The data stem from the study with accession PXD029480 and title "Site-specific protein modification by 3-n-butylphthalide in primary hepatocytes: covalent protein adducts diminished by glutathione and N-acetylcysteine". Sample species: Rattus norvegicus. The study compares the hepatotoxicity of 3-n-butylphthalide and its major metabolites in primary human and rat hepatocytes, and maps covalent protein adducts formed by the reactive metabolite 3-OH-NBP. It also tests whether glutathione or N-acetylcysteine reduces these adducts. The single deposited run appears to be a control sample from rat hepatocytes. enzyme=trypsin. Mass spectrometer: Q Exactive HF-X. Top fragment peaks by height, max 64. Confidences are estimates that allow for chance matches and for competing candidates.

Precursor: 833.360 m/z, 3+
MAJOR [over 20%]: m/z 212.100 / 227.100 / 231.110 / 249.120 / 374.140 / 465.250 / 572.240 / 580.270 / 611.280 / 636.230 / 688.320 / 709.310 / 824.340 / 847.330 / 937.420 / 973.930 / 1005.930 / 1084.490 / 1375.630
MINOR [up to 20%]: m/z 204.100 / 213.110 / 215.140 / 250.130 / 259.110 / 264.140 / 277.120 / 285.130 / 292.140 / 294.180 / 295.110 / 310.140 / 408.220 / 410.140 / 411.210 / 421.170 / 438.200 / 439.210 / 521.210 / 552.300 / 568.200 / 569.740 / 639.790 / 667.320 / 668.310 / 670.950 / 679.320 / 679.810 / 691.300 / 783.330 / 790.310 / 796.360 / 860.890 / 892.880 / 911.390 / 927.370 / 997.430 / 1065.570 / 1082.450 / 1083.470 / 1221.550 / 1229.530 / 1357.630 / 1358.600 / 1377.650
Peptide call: EFPNPEM[Oxidation]FDPGHFLDEN[Deamidated]GNFK (secure)
Mods: oxidation on M7 and deamidation on N17 | Formula: C113H152N26O37S | Bond coverage: 14 of 20 | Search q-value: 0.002 | Observed mass: 2497.058 Da | Stretches of unproven order: E1-F2, P3-N4, P5-E6, M7-D9, F20-K21
Fragment ions:
249.120,a2+
688.320,y12++
636.230,int(PEM[Oxidation]FD)
1375.630,y12+
465.250,y4+
1084.490,y9+
937.420,y8+
709.310,y6+
580.270,y5+
824.340,y7+
227.100,int(PE)
374.140,int(PEM[Oxidation])
973.930,y17-CH4SO++
1005.930,y17++
611.280,y10++
294.180,y2+
292.140,int(PGH)
667.320,int(PGHFLD)
439.210,int(PGHF)
277.120,b2+
410.140,int(M[Oxidation]FD)
259.110,b2-H2O+
691.300,y6-H2O+
679.320,y12-H2O++
892.880,y15++
1358.600,y12-NH3+
1221.550,y10+
408.220,y3+
679.810,y12-NH3++
438.200,int(PNPE)
295.110,int(M[Oxidation]F)
1357.630,y12-H2O+
639.790,y11++